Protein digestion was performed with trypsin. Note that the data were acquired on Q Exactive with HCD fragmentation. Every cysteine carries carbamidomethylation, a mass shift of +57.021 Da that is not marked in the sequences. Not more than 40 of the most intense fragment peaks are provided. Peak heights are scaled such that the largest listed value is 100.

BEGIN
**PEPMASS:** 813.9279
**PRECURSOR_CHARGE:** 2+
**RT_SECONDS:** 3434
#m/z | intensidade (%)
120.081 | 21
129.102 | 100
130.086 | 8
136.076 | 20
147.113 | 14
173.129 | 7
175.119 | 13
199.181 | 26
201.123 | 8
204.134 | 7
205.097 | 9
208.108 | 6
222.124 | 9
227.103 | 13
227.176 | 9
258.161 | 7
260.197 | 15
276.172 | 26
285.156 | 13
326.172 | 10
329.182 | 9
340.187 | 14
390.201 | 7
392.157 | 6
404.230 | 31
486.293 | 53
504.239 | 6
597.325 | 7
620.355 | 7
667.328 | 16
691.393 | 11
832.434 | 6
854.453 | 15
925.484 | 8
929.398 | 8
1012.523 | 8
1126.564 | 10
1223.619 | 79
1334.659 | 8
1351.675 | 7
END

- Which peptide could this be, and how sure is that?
  FKQPNSAYAAFLNR
Est. probability: 0.99
Competing matches: n/a

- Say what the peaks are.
  1223.619 -> y_11, 404.230 -> b_3, 276.172 -> b_2, 120.081 -> F immonium, 136.076 -> Y immonium, 667.328 -> y_12-H2O^2, 854.453 -> y_7, 175.119 -> y_1, 691.393 -> y_6, 1126.564 -> y_10, 1012.523 -> y_9, 1334.659 -> y_12-NH3, 925.484 -> y_8, 258.161 -> b_2-H2O, 620.355 -> y_5, 1351.675 -> y_12

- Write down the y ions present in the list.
  y1, y5, y6, y7, y8, y9, y10, y11 and y12.

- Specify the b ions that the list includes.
  b2 and b3.

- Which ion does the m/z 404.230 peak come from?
  m/z 404.230 is assigned as b_3, that is, the first 3 residues (FKQ), charge 1+.

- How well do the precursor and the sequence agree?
  Error +6.0 ppm vs. calculated m/z 813.9230.